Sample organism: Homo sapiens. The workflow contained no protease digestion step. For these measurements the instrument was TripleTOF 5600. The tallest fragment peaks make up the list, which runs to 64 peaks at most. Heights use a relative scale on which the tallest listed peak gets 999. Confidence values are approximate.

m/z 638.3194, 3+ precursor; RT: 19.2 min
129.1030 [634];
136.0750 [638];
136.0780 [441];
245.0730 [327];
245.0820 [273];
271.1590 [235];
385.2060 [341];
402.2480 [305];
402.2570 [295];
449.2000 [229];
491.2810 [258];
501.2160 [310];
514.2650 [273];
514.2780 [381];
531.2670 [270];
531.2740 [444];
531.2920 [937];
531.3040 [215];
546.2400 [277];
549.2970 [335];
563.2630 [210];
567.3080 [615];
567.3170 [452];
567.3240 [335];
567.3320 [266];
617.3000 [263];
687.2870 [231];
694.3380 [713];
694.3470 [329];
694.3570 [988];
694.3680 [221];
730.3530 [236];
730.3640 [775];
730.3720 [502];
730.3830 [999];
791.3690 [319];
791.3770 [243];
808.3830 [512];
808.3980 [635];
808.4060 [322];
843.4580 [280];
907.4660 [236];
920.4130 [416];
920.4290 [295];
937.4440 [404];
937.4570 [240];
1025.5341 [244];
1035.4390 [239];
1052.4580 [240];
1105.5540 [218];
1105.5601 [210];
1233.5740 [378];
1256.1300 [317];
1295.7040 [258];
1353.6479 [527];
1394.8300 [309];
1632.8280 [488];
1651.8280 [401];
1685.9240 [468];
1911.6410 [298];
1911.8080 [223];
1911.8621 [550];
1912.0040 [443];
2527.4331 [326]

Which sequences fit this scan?
EDVKIYLDENYERIN (0.99)

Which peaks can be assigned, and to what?
y3 402.2480
y4 531.2920
y5 694.3470
y6 808.3980
y7 937.4440
y8 1052.4580
b2 245.0730
b9 1105.5540
y4-NH3 514.2650
y6-NH3 791.3690
y7-NH3 920.4130
y8-NH3 1035.4390
y13-NH3 1651.8280
b5-H2O 567.3170
b6-H2O 730.3720
b7-H2O 843.4580
int. NYER 563.2630
imm. Y 136.0750

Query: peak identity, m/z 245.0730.
m/z 245.0730 is due to b2, that is, the first 2 residues (ED), charge 1+.

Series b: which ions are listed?
b2 and b9.

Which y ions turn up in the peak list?
y3, y4, y5, y6, y7 and y8.

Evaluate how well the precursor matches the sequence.
Referenced to the computed m/z of 638.3144, the error is +7.8 ppm.